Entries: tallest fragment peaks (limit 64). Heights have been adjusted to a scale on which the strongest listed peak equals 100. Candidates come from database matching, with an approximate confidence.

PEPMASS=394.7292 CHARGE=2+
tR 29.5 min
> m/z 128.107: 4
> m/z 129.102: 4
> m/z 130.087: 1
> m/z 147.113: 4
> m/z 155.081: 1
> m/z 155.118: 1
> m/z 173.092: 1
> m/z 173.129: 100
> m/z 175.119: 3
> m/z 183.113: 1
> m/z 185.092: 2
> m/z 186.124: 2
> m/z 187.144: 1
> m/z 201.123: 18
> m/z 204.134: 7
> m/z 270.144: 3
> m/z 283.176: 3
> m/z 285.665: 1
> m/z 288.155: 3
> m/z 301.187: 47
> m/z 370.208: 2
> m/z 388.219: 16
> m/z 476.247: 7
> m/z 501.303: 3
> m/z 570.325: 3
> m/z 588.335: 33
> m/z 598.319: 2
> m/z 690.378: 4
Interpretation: SLSLSPGK [0.99]
Monoisotopic mass: 787.4440 Da; Error: -0.2 ppm; Intensity explained: 92%; Bonds covered: 6 of 7; From protein: Immunoglobulin gamma-1 heavy chain (P0DOX5); Precursor neutral mass: 787.444 Da
Fragment ions: y1-H2O at 129.102, y1-NH3 at 130.087, y1 at 147.113, int PG at 155.081, a2 at 173.129, b2-H2O at 183.113, int SP at 185.092, y2-H2O at 186.124, b2 at 201.123, y2 at 204.134, b3-H2O at 270.144, y3-H2O at 283.176, y6-H2O^2 at 285.665, b3 at 288.155, y3 at 301.187, y4-H2O at 370.208, y4 at 388.219, y5 at 501.303, y6-H2O at 570.325, y6 at 588.335

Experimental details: Sample: Homo sapiens. Conditions of this sample: material: cerebrospinal fluid. Enzymatic digestion was performed using trypsin. MS/MS acquired on Q Exactive HF.